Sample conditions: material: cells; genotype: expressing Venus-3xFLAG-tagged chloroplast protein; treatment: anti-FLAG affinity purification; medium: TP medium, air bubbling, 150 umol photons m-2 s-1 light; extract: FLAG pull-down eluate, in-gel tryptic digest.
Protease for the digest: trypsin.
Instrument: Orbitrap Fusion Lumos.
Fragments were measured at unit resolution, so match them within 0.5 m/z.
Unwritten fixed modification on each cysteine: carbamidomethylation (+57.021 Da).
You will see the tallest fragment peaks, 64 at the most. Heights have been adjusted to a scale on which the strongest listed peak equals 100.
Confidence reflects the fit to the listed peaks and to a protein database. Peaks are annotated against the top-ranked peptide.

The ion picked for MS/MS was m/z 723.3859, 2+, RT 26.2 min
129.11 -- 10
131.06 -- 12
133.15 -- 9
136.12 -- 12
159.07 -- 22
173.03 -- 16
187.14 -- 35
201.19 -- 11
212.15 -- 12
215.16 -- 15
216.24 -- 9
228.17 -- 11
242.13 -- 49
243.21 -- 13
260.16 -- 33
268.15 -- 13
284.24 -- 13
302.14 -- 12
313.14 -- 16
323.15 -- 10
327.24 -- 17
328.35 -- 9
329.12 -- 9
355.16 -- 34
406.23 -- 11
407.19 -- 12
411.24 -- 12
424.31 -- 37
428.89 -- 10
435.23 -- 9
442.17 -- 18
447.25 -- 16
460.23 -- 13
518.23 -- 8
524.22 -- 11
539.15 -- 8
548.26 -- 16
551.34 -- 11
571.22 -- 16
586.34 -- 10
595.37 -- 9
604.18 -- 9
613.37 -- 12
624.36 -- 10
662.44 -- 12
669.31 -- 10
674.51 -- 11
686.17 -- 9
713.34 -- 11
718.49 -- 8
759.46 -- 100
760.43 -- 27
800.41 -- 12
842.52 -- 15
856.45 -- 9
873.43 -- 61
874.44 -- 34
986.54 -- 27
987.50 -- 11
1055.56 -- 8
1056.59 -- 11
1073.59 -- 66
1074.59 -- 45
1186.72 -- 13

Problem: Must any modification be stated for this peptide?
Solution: No, none to report.

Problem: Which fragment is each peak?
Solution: 129.11 (y1-H2O); 131.06 (a2); 159.07 (b2); 242.13 (b3-H2O); 260.16 (b3); 355.16 (b4-H2O); 442.17 (b5-H2O); 447.25 (y5); 460.23 (b5); 548.26 (y6); 662.44 (y7); 669.31 (b7-H2O); 759.46 (y8); 760.43 (y8 isotope); 856.45 (y9-NH3); 873.43 (y9); 874.44 (y9 isotope); 986.54 (y10); 987.50 (y10 isotope); 1055.56 (y11-H2O); 1073.59 (y11); 1074.59 (y11 isotope); 1186.72 (y12)

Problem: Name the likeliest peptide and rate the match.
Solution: SATISLNPNTSAAAK
Match confidence: 99%

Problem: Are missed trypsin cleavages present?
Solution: None present.